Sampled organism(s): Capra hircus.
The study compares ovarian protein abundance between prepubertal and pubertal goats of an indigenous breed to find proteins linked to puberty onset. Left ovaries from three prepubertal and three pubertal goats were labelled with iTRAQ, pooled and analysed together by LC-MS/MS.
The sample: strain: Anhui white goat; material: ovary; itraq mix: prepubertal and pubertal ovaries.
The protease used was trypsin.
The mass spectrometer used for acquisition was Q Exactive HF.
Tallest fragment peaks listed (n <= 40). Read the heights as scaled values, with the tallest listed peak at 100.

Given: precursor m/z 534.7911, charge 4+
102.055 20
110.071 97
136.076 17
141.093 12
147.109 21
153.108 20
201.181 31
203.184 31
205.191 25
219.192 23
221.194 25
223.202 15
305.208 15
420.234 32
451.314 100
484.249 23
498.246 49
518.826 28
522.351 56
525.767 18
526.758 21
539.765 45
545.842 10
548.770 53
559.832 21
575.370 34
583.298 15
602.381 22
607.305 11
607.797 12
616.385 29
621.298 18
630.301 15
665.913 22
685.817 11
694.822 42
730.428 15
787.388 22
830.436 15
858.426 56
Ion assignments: y1 (451.31); H immonium (110.07); b5 (858.43); y2 (522.35); b7 2+ (548.77); b6 2+ (498.25); b7-H2O 2+ (539.77); b9 2+ (694.82); b1 (420.23); b4 (787.39); E immonium (102.06); b8-H2O 2+ (621.30); Y immonium (136.08); a5 (830.44); b8 2+ (630.30); b2 (583.30); b9-H2O 2+ (685.82)
Proposed sequence: [iTRAQ8plex]-DYFGAHTYELLAK[iTRAQ8plex] - very high
Mods: an iTRAQ 8-plex tag on the N-terminus and an iTRAQ 8-plex tag on K13; Chemical formula: C86[13C]14H150N22[15N]2O27; Intensity explained: 58%; Backbone bonds with an ion: 10 of 12; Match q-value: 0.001; Stretches of unproven order: F3-G4